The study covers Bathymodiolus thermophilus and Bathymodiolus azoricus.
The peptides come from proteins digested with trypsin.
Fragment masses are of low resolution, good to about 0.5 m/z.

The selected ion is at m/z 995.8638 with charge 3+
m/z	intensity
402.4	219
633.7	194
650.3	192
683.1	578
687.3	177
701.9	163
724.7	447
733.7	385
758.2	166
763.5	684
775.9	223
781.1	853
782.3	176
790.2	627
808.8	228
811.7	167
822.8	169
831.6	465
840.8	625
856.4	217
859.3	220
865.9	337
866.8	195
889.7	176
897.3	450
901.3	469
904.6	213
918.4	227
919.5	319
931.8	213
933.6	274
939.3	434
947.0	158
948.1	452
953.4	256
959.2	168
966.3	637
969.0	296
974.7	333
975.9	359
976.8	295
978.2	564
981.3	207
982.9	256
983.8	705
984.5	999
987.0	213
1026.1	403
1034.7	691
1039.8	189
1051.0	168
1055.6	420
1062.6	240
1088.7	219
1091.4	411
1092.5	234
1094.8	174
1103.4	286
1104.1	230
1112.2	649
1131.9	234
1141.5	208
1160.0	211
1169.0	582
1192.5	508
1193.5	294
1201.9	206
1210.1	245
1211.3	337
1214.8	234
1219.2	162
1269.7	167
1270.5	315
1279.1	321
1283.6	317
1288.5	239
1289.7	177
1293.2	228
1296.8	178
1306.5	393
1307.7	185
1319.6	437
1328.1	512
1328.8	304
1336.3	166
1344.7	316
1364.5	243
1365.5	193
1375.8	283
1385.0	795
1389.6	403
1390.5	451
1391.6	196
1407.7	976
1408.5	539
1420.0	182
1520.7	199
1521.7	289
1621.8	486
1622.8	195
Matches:
  LGQMQM[Oxidation]NVHPLVTITNTDNVLTFAIAK - 65%
  LGQM[Oxidation]QMNVHPLVTITNTDNVLTFAIAK - 25%
These differ only in where the modification sits.
Peak labels (top candidate): 402.4 -> y4; 650.3 -> y6; 687.3 -> b6-18; 733.7 -> b13^2+; 763.5 -> y7; 790.2 -> b14^2+; 811.7 -> y15^2+; 840.8 -> b15^2+; 897.3 -> b16^2+; 918.4 -> b8; 948.1 -> b17^2+; 966.3 -> y18^2+; 1034.7 -> y19^2+; 1055.6 -> b9; 1062.6 -> b19^2+; 1091.4 -> y10; 1092.5 -> y10 isotope; 1112.2 -> b20^2+; 1141.5 -> y21^2+; 1169.0 -> b21^2+; 1192.5 -> y11; 1193.5 -> y11 isotope; 1210.1 -> b22-18^2+; 1214.8 -> y22^2+; 1219.2 -> b22^2+; 1279.1 -> y23^2+; 1306.5 -> y12; 1307.7 -> y12 isotope; 1328.1 -> b24^2+; 1344.7 -> y24^2+; 1364.5 -> b12; 1365.5 -> b12 isotope; 1375.8 -> b25-18^2+; 1385.0 -> b25^2+; 1407.7 -> y13; 1408.5 -> y13 isotope; 1520.7 -> y14; 1621.8 -> y15; 1622.8 -> y15 isotope